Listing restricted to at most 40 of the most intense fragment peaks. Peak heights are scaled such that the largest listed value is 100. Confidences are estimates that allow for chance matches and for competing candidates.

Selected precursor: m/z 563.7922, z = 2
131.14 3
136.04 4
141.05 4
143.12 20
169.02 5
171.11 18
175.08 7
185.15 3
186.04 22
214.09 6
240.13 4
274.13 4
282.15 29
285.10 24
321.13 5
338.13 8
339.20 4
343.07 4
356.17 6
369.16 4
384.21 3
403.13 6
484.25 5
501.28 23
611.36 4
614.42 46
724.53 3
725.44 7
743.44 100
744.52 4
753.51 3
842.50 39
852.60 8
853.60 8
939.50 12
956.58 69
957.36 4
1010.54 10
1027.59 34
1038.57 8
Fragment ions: 136.04 -> imm Y, 143.12 -> a2, 171.11 -> b2, 175.08 -> y1, 285.10 -> b3, 321.13 -> y2-NH3, 338.13 -> y2, 384.21 -> b4, 484.25 -> y3-NH3, 501.28 -> y3, 614.42 -> y4, 725.44 -> y5-H2O, 743.44 -> y5, 744.52 -> y5 isotope, 842.50 -> y6, 939.50 -> y7-NH3, 956.58 -> y7, 1010.54 -> y8-NH3, 1027.59 -> y8
First choice: VANVELYYR
Match confidence: 90%
Modified residues: none | Formula: C52H79N13O15 | Bonds covered: 8 of 8 | Observed mass: 1125.570 Da

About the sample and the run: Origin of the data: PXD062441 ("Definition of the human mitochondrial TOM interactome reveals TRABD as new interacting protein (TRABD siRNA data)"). The sample derives from Homo sapiens. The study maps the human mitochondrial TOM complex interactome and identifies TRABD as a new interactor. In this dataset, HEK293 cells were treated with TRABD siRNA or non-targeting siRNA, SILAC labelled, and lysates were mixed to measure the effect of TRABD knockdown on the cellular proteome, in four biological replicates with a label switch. Sample conditions: strain: HEK293 Flp-In T-REx; material: whole cell lysate; medium: SILAC DMEM high glucose with 10% dialyzed FBS; time: 72 h after siRNA transfection; silac mix: TRABD siRNA versus non-targeting siRNA. Digestion: trypsin. Instrument = Orbitrap Ascend; fragmentation = HCD. Fragments were measured at unit resolution, so match them within 0.5 m/z.